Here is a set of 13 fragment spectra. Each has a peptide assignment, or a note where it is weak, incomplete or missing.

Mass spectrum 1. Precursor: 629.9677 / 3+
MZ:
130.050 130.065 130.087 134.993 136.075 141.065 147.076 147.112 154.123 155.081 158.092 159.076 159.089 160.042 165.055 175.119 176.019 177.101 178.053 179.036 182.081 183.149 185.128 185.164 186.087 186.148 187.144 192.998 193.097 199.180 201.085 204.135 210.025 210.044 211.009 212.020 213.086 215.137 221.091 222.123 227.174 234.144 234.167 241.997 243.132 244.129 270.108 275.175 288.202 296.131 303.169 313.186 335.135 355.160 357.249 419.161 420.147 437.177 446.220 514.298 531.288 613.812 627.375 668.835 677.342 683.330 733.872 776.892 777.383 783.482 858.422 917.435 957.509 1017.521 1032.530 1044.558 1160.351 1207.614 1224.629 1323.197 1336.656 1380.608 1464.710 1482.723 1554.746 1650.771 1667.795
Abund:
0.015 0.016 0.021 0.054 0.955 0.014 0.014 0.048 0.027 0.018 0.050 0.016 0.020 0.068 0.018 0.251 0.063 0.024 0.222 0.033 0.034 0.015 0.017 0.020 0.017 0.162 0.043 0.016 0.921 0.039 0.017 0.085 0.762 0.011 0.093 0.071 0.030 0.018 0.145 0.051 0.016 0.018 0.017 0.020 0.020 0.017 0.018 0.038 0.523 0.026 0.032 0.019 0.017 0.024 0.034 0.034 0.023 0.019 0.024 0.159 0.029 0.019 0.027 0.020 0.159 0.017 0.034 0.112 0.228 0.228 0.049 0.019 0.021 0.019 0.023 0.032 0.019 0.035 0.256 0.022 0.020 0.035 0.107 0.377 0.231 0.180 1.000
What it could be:
- GYNAQ[+0.9840]EYYDRIPELR - 0.90
- GYN[+0.9840]AQEYYDRIPELR - 0.05
The doubt is over which residue is modified.
Molecular formula: C84H122N22O28; Share of listed intensity explained: 65%; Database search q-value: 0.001; Observed mass: 1886.881 Da; Order taken from the database: G1-Y2, Y8-D9, P12-E13
Annotation under the best match: y13 (1667.795), imm(Y) (136.075), a2 (193.097), y2 (288.202), y11 (1482.723), y9 (1224.629), y1 (175.119), y12^2 (777.383), y6 (783.482), y13-17 (1650.771), y4 (514.298), y10^2 (677.342), b2 (221.091), y11-18 (1464.710), y1-17 (158.092), y9-17 (1207.614), y8-17 (1044.558), y8^2 (531.288), y5 (627.375), y10-17^2 (668.835), internal EL (243.132), y10-17 (1336.656), internal EL-28 (215.137), b3 (335.135), internal AQ[+0.9840] (201.085), internal NA (186.087)

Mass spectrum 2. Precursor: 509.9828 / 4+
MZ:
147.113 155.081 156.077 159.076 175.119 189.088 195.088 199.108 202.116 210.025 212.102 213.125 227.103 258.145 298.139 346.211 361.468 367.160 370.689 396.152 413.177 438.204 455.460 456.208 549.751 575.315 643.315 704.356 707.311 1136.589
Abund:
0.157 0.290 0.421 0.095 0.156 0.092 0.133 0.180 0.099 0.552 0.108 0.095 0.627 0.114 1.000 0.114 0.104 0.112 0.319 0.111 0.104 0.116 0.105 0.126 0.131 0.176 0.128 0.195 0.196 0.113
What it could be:
- PEAASAPGSGNPC[+57.0215]HEASAAQK - 0.90
Molecular formula: C82H129N27O32S; Share of listed intensity explained: 58%; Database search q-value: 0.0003; Taxon: Homo sapiens; Observed mass: 2035.902 Da; Termini: one end was not made by the enzyme; Order taken from the database: P1-E2, A4-S5, A6-P7, G8-N11, P12-H14, A16-A18, A19-Q20
Annotation: b3 (298.139), b2 (227.103), internal PG (155.081), y14^2 (707.311), y7 (704.356), a2 (199.108), y6 (575.315), y1 (147.113), y10^2 (549.751), b5 (456.208), y3 (346.211), y2-17 (258.145), internal NP (212.102), internal PGSGN (413.177), internal AS (159.076)

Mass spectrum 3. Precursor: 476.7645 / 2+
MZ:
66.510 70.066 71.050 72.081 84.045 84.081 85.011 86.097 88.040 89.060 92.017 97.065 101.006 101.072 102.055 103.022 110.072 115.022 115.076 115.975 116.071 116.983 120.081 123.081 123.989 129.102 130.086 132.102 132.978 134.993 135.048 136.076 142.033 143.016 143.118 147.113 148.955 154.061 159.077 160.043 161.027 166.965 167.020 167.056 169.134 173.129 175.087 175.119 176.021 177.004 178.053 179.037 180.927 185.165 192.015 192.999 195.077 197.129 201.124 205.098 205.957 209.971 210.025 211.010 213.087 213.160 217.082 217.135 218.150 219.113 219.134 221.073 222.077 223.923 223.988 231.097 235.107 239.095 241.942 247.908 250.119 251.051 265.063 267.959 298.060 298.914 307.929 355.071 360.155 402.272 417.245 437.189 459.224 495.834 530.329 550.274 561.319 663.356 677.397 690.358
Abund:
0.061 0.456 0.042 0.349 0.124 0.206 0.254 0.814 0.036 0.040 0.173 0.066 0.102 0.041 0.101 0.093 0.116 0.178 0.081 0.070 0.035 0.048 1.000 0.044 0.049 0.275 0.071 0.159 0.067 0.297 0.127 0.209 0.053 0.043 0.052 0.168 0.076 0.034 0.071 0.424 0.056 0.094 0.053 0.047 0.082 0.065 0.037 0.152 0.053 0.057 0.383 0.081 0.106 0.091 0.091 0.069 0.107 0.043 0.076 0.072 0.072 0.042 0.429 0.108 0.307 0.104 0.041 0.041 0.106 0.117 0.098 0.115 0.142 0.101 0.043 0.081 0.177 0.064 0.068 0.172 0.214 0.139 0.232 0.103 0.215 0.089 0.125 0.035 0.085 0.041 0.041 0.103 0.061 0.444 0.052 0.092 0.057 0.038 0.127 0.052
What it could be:
- NHNALLASL - 0.45
Observed mass: 951.514 Da
Annotation: imm(L/I) (86.097), y1 (132.102), imm(H) (110.072), b4 (437.189), y2 (219.134), b5 (550.274), y2-18 (201.124), b6 (663.356)

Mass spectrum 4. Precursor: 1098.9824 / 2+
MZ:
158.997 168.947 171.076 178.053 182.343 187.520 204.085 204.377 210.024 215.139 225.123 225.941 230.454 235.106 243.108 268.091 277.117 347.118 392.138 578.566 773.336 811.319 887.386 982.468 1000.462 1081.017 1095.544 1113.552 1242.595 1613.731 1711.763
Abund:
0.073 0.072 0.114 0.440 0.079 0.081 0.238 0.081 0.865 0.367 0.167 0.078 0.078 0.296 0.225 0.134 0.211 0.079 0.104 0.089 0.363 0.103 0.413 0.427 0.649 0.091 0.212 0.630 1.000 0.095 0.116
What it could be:
- EIETYHNLLEGGQEDFESS - 0.90
Molecular formula: C94H137N23O38; Share of listed intensity explained: 60%; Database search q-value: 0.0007; Taxon: Homo sapiens; Observed mass: 2195.950 Da; Termini: one end was not made by the enzyme; Order taken from the database: E1-H6, G11-E14, D15-S19
Annotation: b10 (1242.595), b8 (1000.462), b9 (1113.552), b8-18 (982.468), b7 (887.386), a2 (215.139), b6 (773.336), internal GGQ (243.108), b9-18 (1095.544), internal FE (277.117), b2-18 (225.123), b14 (1613.731)

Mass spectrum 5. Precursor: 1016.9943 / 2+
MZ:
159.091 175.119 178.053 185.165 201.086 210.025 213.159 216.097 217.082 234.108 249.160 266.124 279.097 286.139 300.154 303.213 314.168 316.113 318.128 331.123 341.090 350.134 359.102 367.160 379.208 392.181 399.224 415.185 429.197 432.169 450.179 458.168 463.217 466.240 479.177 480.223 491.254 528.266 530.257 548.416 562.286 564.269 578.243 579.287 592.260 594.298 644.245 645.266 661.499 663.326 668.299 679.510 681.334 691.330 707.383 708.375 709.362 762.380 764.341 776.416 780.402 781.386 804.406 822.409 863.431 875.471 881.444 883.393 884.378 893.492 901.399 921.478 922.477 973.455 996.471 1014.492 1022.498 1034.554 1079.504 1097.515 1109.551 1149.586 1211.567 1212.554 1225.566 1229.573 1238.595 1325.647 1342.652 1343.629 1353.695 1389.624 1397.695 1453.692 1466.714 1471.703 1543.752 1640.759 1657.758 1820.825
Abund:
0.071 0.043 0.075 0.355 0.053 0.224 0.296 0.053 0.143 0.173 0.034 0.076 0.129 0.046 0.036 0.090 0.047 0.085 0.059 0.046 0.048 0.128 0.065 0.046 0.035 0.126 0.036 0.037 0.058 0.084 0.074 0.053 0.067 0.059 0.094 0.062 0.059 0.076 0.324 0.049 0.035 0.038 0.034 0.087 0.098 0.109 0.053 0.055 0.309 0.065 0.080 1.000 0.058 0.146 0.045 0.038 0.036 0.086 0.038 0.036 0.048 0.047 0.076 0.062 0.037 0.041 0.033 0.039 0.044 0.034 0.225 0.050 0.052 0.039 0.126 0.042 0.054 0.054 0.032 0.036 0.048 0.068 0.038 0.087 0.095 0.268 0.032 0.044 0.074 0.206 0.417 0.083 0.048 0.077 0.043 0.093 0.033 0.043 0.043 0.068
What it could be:
- VLYDAEISQIHQSVTDTN - 0.99
Molecular formula: C87H137N23O33; Share of listed intensity explained: 42%; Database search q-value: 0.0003; Taxon: Homo sapiens; Observed mass: 2031.974 Da; Termini: one end was not made by the enzyme; Order taken from the database: V1-L2, S8-Q9, S13-V14, T15-D16, T17-N18
Annotation: a2 (185.165), b2 (213.159), y11 (1229.573), y8 (901.399), y2 (234.108), b6 (691.330), y2-17 (217.082), internal YDA (350.134), y9-18 (996.471), internal LYD (392.181), internal YDAE (479.177), y13 (1471.703), y11-17 (1212.554), internal DAE (316.113), y4-18 (432.169), y13-18 (1453.692), b7 (804.406), y12 (1342.652), y4 (450.179), y16 (1820.825), internal LYDA (463.217), y12-17^2 (663.326), b4 (491.254), internal TDT (318.128), internal SQIH (466.240), internal DAEI (429.197), y2-18 (216.097), b12 (1397.695), internal AEI (314.168), y3-18 (331.123), y8-17 (884.378), y12-17 (1325.647), y15-17 (1640.759), b13-18 (1466.714), y15 (1657.758), y9 (1014.492), y8-18 (883.393), y11-18 (1211.567), y7 (764.341), a7 (776.416), internal QIH (379.208), b5 (562.286)

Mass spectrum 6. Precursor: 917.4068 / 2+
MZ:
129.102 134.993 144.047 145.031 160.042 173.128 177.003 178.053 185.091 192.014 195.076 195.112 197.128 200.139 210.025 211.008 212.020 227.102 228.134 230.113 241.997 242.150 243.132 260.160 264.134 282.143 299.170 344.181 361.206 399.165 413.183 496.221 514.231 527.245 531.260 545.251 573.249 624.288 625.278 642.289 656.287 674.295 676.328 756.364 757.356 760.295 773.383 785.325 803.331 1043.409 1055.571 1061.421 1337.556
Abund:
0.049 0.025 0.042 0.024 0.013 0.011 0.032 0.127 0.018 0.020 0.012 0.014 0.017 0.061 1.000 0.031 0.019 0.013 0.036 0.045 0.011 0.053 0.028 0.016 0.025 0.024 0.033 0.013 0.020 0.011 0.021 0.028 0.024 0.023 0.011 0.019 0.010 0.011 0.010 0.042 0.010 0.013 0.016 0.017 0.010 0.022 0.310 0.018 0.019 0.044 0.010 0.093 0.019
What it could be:
- ETAKDEEEEPPSMTQL - 0.90
Molecular formula: C75H120N18O33S; Share of listed intensity explained: 32%; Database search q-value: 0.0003; Taxon: Homo sapiens; Observed mass: 1832.799 Da; Termini: one end was not made by the enzyme; Order taken from the database: E1-D5, P11-M13, Q15-L16
Annotation: y7 (773.383), b9 (1061.421), y2-18 (242.150), b9-18 (1043.409), internal PPSMTQ (642.289), y2-17 (243.132), internal PPS-18 (264.134), internal PPS (282.143), internal PPSMT (514.231), b5-18 (527.245), internal PPSM (413.183), y3 (361.206), b5 (545.251), b7 (803.331), b7-18 (785.325), y7-17 (756.364), y2 (260.160), y6 (676.328), b6 (674.295), y3-17 (344.181), b6-18 (656.287)

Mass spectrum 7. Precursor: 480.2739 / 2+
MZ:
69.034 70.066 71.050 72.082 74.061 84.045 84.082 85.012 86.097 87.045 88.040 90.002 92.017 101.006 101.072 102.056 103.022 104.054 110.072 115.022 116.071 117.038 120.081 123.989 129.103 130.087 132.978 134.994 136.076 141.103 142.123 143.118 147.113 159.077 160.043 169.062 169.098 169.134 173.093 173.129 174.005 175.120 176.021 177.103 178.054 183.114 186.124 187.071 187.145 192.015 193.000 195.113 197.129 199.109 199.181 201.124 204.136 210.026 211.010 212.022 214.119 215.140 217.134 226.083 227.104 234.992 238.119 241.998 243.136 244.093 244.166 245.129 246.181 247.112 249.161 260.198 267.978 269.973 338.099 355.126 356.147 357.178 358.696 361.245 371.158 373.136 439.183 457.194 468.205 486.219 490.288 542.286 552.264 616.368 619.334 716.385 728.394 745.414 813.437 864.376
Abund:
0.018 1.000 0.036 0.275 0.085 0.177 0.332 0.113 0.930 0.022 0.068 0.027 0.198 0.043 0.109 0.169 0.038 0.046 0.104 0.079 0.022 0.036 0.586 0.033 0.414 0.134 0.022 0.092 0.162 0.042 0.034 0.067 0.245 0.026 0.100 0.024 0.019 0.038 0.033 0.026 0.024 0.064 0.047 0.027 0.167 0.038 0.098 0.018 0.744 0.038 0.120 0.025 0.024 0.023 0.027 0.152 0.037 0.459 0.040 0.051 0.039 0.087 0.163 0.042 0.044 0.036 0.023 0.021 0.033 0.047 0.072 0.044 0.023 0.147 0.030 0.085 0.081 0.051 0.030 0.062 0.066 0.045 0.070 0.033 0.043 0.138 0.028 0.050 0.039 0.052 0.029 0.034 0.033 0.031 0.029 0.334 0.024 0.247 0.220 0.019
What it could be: no reliable match
Observed mass: 958.533 Da

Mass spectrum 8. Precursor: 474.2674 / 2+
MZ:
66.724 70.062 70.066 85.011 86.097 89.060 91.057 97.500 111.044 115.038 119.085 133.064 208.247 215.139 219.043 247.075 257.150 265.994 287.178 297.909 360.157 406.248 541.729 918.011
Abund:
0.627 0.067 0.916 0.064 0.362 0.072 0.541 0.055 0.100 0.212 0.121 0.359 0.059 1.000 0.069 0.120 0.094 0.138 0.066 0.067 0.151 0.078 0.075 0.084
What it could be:
- MDIFLLPV - 0.30
Observed mass: 946.520 Da
Annotation: y2 (215.139), imm(P) (70.066), imm(L/I) (86.097), b3 (360.157), b2 (247.075)

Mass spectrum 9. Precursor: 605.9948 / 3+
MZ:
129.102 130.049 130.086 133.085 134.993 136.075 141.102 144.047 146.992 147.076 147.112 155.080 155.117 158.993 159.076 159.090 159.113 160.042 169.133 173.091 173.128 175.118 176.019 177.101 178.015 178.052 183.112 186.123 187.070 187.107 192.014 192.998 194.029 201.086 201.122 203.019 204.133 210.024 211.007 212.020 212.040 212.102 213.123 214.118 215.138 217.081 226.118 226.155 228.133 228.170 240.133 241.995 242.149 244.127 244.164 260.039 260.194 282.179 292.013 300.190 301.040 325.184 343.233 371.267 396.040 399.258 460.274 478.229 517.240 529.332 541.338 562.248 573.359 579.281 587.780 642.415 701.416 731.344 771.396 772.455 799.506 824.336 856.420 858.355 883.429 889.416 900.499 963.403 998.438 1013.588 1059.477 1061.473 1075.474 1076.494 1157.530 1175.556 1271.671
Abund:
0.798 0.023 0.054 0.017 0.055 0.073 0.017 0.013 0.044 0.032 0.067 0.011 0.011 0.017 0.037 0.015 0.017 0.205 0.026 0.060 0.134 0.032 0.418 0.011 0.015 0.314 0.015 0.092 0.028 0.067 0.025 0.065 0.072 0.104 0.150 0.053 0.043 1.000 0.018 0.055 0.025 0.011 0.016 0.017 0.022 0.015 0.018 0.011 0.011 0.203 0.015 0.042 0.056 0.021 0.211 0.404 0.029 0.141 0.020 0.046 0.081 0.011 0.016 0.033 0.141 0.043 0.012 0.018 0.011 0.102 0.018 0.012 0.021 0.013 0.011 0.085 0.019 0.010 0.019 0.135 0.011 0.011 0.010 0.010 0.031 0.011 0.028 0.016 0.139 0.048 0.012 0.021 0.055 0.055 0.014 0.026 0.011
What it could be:
- ISTDKETNEGVLSVVKP - 0.90
Molecular formula: C78H134N20O29; Share of listed intensity explained: 12%; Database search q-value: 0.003; Taxon: Homo sapiens; Observed mass: 1814.963 Da; Termini: one end was not made by the enzyme; Order taken from the database: I1-S2, T3-K5, E6-N8, E9-G10, S13-V14, K16-P17
Annotation: y2 (244.164), b2 (201.122), a2 (173.128), y5 (529.332), y6 (642.415), b10 (1075.474), y3 (343.233), b2-18 (183.112), b11-17 (1157.530), y12 (1271.671), b8 (889.416), y2-18 (226.155), b11^2 (587.780)

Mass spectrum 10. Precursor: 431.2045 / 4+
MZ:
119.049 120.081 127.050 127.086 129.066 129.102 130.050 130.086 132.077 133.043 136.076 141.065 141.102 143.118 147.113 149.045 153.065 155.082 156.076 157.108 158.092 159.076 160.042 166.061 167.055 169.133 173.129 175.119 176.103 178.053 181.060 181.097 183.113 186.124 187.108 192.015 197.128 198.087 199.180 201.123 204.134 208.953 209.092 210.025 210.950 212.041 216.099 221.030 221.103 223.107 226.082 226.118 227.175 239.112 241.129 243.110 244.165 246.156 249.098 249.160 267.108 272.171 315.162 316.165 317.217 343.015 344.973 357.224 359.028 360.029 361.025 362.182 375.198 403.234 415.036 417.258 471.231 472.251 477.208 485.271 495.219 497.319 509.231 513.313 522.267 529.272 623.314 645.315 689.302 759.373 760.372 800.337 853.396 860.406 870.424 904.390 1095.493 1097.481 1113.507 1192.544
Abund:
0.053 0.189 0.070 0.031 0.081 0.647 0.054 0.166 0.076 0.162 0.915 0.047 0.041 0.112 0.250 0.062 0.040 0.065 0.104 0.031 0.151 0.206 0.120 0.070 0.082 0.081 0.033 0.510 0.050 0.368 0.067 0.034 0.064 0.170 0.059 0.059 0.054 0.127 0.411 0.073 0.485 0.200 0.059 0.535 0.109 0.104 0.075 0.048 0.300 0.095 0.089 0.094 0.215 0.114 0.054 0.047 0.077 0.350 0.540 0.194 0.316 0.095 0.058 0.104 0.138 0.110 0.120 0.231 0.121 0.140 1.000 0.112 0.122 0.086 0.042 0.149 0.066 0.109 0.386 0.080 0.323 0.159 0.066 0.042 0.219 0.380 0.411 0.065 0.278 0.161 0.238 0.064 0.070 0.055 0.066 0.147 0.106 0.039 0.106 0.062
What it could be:
- EHLDPQNQHTFEAR - 0.99
Molecular formula: C73H108N24O25; Share of listed intensity explained: 25%; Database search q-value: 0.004; Taxon: Homo sapiens; Observed mass: 1720.789 Da; Termini: one end was not made by the enzyme; Order taken from the database: E1-H2, L3-D4, P5-Q8
Annotation: b2-18 (249.098), y1 (175.119), y5 (623.314), b4-18 (477.208), y2 (246.156), b4 (495.219), b2 (267.108), y6 (760.372), y4 (522.267), imm(F) (120.081), y1-17 (158.092), y3 (375.198), a2 (239.112), b3-18 (362.182), y9-17 (1113.507), y7-18 (870.424), y1-18 (157.108)

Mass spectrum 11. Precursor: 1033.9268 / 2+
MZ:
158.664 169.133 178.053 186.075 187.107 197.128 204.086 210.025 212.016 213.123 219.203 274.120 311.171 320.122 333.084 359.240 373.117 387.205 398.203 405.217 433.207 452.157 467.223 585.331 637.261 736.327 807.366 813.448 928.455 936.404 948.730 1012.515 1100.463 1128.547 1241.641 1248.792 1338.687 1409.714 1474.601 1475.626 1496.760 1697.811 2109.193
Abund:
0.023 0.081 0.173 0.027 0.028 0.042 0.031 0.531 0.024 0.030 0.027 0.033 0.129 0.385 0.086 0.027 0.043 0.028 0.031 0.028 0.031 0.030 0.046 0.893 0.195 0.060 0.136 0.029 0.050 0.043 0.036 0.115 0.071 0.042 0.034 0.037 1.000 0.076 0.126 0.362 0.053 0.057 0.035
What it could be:
- GDFIC[+57.0215]PDYYEAVC[+57.0215]GTDGK - 0.90
Molecular formula: C89H127N21O32S2; Share of listed intensity explained: 19%; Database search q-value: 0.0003; Taxon: Homo sapiens; Observed mass: 2065.839 Da; Termini: one end was not made by the enzyme; Order taken from the database: G1-F3, P6-Y9, C13-K18
Annotation: b3 (320.122), y6 (637.261), y8 (807.366), y13 (1474.601), y7 (736.327), y9 (936.404), b4 (433.207), y2-17 (187.107)

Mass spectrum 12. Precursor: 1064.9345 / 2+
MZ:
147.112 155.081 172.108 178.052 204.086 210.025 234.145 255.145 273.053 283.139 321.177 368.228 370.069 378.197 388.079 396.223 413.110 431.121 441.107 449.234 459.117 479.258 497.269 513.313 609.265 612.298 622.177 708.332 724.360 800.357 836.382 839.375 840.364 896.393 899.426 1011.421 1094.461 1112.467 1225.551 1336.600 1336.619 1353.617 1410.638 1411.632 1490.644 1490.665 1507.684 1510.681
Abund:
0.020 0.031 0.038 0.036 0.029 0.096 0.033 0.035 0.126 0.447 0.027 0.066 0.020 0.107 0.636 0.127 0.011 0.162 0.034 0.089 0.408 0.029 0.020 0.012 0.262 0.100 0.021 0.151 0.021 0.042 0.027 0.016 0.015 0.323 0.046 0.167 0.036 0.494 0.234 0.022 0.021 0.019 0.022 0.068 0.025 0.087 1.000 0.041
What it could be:
- C[+39.9949]EDAYPGQITDGMVC[+57.0215]AGSSK - 0.75
Observed mass: 2127.854 Da
Annotation: y15 (1507.684), b3 (388.079), y11 (1112.467), internal PGQ (283.139), b4 (459.117), y9 (896.393), y6 (609.265), y12 (1225.551), y10 (1011.421), a4 (431.121), y7 (708.332), internal PGQI (396.223), b2 (273.053), y4 (378.197), internal PGQITD (612.298), y5 (449.234), y15-17 (1490.665), y11-18 (1094.461), b4-18 (441.107), y2 (234.145), internal PG (155.081), y3 (321.177), y14 (1410.638), b5 (622.177), b3-18 (370.069), internal PGQIT (497.269), y1 (147.112), y13 (1353.617), y8 (839.375)

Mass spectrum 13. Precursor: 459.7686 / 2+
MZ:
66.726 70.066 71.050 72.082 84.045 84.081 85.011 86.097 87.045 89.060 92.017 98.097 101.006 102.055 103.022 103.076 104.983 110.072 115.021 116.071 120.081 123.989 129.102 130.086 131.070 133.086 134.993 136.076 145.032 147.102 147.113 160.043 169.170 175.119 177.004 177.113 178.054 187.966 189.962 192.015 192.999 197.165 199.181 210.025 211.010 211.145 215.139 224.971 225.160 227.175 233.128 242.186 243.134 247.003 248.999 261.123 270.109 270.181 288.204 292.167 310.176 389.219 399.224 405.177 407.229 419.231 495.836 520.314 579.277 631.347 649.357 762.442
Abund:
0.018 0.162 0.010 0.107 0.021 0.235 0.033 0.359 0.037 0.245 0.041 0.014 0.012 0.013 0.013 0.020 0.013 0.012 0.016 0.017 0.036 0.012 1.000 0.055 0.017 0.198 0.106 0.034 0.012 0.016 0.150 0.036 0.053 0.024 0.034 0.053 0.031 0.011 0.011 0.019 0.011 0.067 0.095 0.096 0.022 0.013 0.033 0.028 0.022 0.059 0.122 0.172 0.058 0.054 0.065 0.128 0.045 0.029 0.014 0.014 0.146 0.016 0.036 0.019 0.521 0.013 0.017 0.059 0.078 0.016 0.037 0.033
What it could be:
- LLIPGN[+0.9840]YK - 0.60
Observed mass: 917.523 Da
Annotation: y1-18 (129.102), imm(L/I) (86.097), imm(K-17) (84.081), imm(P) (70.066), y1 (147.113), y2 (310.176), a2 (199.181), y5 (579.277), b2 (227.175), y1-17 (130.086), internal PGN[+0.9840] (270.109), imm(Y) (136.076), y2-18 (292.167)

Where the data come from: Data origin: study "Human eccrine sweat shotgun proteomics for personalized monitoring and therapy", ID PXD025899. Origin (species): Homo sapiens. Digest: trypsin. Instrument of acquisition: Q Exactive Plus. Multiply charged fragments may be listed at their singly charged m/z, since the data were charge-deconvoluted.